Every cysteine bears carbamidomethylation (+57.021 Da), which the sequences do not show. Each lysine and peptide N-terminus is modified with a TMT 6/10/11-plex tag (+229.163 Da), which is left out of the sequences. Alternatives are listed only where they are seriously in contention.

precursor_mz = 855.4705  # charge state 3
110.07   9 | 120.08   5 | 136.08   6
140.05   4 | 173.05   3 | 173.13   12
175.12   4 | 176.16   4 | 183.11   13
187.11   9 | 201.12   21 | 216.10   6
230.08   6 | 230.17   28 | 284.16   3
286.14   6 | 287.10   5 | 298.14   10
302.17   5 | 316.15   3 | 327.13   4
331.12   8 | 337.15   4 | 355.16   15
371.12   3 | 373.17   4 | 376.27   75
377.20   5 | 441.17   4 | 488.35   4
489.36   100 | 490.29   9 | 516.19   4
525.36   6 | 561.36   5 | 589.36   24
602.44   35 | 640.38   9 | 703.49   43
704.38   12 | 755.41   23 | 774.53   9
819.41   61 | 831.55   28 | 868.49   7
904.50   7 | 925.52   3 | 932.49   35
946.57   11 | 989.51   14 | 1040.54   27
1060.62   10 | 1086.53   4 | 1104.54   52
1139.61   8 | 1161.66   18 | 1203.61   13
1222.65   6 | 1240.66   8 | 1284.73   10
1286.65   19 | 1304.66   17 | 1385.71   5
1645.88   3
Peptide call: QSFGQNGDIQVTNDGATILK
Chance of being right: 90%
Mods: only the fixed ones
Calculated mass: 2563.3648 Da
Precursor error: +9.7 ppm
Matched intensity: 47%
Bonds covered: 9 of 19
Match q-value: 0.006
Organism: Nematostella vectensis
Order not fixed by the main ion series: Q1-V11
Ion assignments:
110.07   9 (?) | 120.08   5 (F immonium) | 136.08   6 (?)
140.05   4 (?) | 173.05   3 (internal GD) | 173.13   12 (internal VT-CO)
175.12   4 (?) | 176.16   4 (?) | 183.11   13 (internal VT-H2O)
187.11   9 (?) | 201.12   21 (internal VT) | 216.10   6 (internal TN)
230.08   6 (internal ND) | 230.17   28 (tag ion) | 284.16   3 (?)
286.14   6 (internal GDI) | 287.10   5 (internal NGD) | 298.14   10 (?)
302.17   5 (?) | 316.15   3 (?) | 327.13   4 (?)
331.12   8 (internal TND) | 337.15   4 (?) | 355.16   15 (?)
371.12   3 (?) | 373.17   4 (?) | 376.27   75 (y1)
377.20   5 (?) | 441.17   4 (?) | 488.35   4 (?)
489.36   100 (y2) | 490.29   9 (?) | 516.19   4 (?)
525.36   6 (?) | 561.36   5 (?) | 589.36   24 (?)
602.44   35 (y3) | 640.38   9 (?) | 703.49   43 (y4)
704.38   12 (?) | 755.41   23 (?) | 774.53   9 (y5)
819.41   61 (?) | 831.55   28 (y6) | 868.49   7 (?)
904.50   7 (?) | 925.52   3 (?) | 932.49   35 (?)
946.57   11 (y7) | 989.51   14 (?) | 1040.54   27 (?)
1060.62   10 (y8) | 1086.53   4 (?) | 1104.54   52 (?)
1139.61   8 (?) | 1161.66   18 (y9) | 1203.61   13 (?)
1222.65   6 (?) | 1240.66   8 (?) | 1284.73   10 (?)
1286.65   19 (?) | 1304.66   17 (?) | 1385.71   5 (?)
1645.88   3 (?)

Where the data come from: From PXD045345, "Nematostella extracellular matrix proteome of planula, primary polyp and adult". Sampled organism(s): Nematostella vectensis. The sample: material: decellularized mesoglea (extracellular matrix). Enzyme: trypsin. Instrument of acquisition: Q Exactive.